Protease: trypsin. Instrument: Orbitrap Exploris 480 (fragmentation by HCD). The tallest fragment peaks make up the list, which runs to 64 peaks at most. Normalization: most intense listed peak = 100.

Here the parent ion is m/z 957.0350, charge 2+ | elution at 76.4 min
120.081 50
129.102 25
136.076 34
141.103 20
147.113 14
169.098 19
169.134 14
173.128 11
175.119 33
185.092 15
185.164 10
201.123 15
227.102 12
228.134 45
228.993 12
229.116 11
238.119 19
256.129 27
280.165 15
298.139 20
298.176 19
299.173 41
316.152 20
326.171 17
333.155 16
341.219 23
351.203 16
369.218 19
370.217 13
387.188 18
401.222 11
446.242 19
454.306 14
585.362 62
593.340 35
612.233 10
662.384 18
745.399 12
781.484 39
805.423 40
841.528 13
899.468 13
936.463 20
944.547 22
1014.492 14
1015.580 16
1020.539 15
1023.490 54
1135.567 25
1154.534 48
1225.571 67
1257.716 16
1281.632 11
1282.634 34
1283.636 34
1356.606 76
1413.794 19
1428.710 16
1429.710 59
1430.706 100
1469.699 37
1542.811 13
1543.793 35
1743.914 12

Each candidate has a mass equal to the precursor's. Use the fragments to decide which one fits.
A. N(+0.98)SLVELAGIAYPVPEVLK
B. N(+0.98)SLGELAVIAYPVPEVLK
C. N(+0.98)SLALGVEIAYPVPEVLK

Result: C, N(+0.98)SLALGVEIAYPVPEVLK.

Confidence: 0.98
Labelled peaks: 147.113 -> y1, 585.362 -> y5, 781.484 -> y7, 944.547 -> y8, 1015.580 -> y9, 1257.716 -> y11, 1413.794 -> y13, 316.152 -> b3, 387.188 -> b4, 129.102 -> y1-H2O, 298.139 -> b3-H2O, 136.076 -> immonium Y